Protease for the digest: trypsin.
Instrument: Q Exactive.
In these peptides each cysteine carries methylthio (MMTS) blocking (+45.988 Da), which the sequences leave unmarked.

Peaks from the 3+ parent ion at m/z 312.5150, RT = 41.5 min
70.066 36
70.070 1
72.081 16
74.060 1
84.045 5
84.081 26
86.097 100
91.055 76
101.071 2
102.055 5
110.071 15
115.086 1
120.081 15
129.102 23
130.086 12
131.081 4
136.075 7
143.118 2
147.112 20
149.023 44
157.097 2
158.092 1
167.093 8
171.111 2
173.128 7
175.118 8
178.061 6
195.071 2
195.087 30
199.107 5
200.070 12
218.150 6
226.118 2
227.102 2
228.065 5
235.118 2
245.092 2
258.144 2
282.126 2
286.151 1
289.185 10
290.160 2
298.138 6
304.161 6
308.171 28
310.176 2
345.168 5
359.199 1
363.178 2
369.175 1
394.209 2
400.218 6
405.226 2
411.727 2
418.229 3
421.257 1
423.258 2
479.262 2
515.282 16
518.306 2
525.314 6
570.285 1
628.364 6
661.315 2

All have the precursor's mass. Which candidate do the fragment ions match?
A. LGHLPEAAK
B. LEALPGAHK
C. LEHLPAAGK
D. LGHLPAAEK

Choose A, LGHLPEAAK. In terms of matched b and y ions, the counts are 13 for A, 3 for B, 3 for C and 11 for D.

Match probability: 0.99
Identified fragments:
m/z 147.112: y1
m/z 74.060: y1(2+)
m/z 218.150: y2
m/z 289.185: y3
m/z 418.229: y4
m/z 515.282: y5
m/z 258.144: y5(2+)
m/z 628.364: y6
m/z 411.727: y8(2+)
m/z 171.111: b2
m/z 308.171: b3
m/z 421.257: b4
m/z 518.306: b5
m/z 129.102: y1-H2O
m/z 130.086: y1-NH3
m/z 400.218: y4-H2O
m/z 290.160: b3-H2O
m/z 143.118: a2
m/z 167.093: internal-GH-CO
m/z 195.087: internal-GH
m/z 199.107: internal-PE-CO
m/z 227.102: internal-PE
m/z 298.138: internal-PEA
m/z 369.175: internal-PEAA
m/z 405.226: internal-GHLP
m/z 70.066: immonium P
m/z 84.045: immonium E-H2O
m/z 84.081: immonium K-NH3
m/z 86.097: immonium L/I
m/z 102.055: immonium E
m/z 110.071: immonium H